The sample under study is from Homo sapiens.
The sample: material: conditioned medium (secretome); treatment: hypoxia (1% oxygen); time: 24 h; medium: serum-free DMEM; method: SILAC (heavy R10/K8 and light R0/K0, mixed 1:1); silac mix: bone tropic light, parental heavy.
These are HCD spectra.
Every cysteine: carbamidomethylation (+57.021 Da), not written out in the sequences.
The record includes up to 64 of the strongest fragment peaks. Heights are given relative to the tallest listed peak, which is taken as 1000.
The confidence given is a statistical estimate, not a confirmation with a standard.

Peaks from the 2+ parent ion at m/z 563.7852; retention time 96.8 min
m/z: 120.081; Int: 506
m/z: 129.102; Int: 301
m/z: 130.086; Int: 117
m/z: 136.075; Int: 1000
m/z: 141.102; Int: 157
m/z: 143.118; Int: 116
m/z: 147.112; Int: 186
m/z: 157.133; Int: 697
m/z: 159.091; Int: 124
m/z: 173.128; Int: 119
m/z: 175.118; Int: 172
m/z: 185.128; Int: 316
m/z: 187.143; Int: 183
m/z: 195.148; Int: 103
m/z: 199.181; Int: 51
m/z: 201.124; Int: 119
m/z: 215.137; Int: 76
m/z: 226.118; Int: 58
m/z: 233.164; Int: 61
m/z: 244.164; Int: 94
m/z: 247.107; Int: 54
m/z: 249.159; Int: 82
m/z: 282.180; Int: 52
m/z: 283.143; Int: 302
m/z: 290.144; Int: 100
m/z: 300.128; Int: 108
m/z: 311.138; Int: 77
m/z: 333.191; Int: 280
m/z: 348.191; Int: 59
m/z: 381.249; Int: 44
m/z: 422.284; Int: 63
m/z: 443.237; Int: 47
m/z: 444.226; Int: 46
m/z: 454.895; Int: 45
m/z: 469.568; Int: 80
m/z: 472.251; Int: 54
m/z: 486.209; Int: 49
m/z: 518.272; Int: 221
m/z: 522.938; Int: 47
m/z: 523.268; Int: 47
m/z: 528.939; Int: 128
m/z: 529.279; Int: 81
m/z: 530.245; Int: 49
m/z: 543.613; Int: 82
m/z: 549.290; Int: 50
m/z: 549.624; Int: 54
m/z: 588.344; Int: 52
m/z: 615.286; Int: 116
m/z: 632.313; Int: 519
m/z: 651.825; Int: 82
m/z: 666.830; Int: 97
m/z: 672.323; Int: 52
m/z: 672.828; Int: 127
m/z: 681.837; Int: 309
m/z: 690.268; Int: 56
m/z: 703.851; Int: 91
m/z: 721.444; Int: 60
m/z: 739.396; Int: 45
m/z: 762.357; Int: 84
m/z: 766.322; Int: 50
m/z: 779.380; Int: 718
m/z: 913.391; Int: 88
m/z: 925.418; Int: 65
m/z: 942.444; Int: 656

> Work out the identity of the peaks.
120.081 = immonium F, 129.102 = y1-H2O, 130.086 = y1-NH3, 136.075 = immonium Y, 147.112 = y1, 157.133 = a2, 159.091 = immonium W, 185.128 = b2, 283.143 = YF-CO internal, 300.128 = NGQ internal, 311.138 = YF internal, 333.191 = y2, 348.191 = b3, 443.237 = y3-H2O, 444.226 = y3-NH3, 486.209 = NGQW internal, 518.272 = y4, 615.286 = y5-NH3, 632.313 = y5, 762.357 = y6-NH3, 779.380 = y6, 925.418 = y7-NH3, 942.444 = y7

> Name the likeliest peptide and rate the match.
ALYFNGQWK (confident, 99%)